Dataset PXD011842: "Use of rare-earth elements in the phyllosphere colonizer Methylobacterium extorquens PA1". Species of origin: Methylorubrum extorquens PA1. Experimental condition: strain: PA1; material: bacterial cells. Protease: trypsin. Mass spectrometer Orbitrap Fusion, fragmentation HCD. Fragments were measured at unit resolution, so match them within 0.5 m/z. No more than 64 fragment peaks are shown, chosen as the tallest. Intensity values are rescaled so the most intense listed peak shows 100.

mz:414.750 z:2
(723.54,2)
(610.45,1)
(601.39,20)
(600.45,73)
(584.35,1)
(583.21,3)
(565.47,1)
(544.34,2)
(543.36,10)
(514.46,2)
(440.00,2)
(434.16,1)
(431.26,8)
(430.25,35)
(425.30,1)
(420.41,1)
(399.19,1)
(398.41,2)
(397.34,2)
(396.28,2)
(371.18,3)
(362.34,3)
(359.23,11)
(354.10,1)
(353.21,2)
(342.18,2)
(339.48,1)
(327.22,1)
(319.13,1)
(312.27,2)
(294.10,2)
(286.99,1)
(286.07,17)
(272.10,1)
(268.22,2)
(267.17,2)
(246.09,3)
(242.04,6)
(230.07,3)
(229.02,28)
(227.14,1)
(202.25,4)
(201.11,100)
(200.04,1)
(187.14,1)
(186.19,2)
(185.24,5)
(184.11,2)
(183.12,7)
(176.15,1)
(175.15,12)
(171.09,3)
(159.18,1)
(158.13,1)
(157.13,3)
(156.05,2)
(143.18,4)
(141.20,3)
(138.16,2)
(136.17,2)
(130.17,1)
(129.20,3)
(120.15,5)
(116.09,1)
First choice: DLGLALAR [50%]; or DIGLALAR [50%]
These differ only by I and L, which have the same mass.
Ions assigned under the best match:
- 175.15: y1
- 246.09: y2
- 359.23: y3
- 430.25: y4
- 543.36: y5
- 600.45: y6
- 229.02: b2
- 286.07: b3
- 157.13: y1-H2O
- 342.18: y3-NH3
- 201.11: a2
- 371.18: a4
- 431.26: y4 iso1
- 544.34: y5 iso1
- 601.39: y6 iso1